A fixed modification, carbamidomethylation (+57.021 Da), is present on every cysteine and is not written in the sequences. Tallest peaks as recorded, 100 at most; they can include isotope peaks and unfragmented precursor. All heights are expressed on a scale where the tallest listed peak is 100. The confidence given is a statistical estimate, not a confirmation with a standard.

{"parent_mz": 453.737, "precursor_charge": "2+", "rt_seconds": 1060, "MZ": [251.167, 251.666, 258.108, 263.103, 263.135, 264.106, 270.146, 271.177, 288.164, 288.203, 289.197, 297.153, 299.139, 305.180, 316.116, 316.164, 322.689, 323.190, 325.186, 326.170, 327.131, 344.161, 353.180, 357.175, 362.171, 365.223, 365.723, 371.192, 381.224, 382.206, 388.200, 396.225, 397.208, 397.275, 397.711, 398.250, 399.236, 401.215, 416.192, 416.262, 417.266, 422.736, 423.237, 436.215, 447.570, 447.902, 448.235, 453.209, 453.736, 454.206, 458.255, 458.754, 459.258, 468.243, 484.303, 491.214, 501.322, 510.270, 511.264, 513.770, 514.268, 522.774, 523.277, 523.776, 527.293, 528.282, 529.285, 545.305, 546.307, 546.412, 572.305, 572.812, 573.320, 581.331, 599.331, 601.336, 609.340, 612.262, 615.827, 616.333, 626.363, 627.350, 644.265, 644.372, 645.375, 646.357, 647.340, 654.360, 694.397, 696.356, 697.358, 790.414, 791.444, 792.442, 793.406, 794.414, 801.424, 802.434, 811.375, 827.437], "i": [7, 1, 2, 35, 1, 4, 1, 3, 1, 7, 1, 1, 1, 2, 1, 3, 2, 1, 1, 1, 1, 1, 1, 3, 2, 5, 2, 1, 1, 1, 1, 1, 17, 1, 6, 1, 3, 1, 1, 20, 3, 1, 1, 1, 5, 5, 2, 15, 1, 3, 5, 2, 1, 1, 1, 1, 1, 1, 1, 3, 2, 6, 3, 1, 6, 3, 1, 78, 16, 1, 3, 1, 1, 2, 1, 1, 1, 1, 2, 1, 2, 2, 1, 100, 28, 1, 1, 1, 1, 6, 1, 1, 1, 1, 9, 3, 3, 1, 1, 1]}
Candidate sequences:
#1 DFVEQIR - 0.99
Modified residues: none
Monoisotopic mass: 905.4607 Da
Matched intensity: 68%
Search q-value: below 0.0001
Source protein: Signal recognition particle protein (ffh, A0AAE6G2Y4)
Residues: 341-347
Species: Myxococcus xanthus
Labelled peaks: [(644.372, "y5"), (545.305, "y4"), (263.103, "b2"), (645.375, "y5+i"), (416.262, "y3"), (546.307, "y4+i"), (288.203, "y2"), (527.293, "y4-H2O"), (264.106, "b2+i"), (357.175, "internal VEQ"), (417.266, "y3+i"), (528.282, "y4-NH3"), (271.177, "y2-NH3"), (399.236, "y3-NH3"), (362.171, "b3"), (322.689, "y5^2"), (627.350, "y5-NH3"), (258.108, "internal EQ"), (626.363, "y5-H2O"), (398.250, "y3-H2O"), (791.444, "y6"), (353.180, "internal EQI-H2O"), (453.736, "precursor^2"), (323.190, "y5^2+i"), (491.214, "b4"), (396.225, "y6^2"), (344.161, "b3-H2O"), (529.285, "y4-NH3+i"), (792.442, "y6+i"), (371.192, "internal EQI")]

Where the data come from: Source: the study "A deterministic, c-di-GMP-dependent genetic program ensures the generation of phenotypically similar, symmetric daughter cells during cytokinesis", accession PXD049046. Source organism: Myxococcus xanthus. Conditions of this sample: material: cells; treatment: biotin 100 µM and cephalexin 35 µg/ml; time: 4 h; medium: 1% CTT liquid medium; extract: streptavidin enrichment of biotinylated proteins, on-bead tryptic digest. Cleaved with trypsin. The peptide ions were fragmented by HCD; the mass spectrometer was Orbitrap Exploris 480.